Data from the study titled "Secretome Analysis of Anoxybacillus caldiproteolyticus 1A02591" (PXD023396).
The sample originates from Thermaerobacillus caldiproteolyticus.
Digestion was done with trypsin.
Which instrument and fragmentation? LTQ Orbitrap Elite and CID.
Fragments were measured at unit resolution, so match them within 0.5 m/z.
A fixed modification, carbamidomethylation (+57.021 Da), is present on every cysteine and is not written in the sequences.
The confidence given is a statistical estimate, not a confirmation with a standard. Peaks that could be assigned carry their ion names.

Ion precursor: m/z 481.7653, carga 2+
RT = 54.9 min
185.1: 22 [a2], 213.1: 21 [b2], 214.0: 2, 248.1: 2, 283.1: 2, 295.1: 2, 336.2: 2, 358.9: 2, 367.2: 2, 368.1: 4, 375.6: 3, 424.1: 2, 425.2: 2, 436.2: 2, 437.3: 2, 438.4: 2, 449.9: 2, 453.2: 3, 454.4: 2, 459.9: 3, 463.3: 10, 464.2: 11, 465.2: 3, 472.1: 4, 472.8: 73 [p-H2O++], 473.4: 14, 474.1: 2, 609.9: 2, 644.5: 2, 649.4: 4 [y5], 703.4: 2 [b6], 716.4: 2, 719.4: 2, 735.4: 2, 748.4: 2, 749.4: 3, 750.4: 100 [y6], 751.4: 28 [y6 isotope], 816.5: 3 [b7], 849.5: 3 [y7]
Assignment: LVTEEMIK
Match probability: 98%
Other candidates: none in contention
Modifications: none
Calculated monoisotopic mass: 961.5154 Da
Explained intensity: 73%
Cleavages seen: 5 of 7
Protein match: Alanine dehydrogenase (HNR31_000555, A0A7W0BXA1)
Organism: Thermaerobacillus caldiproteolyticus
Observed mass: 961.516 Da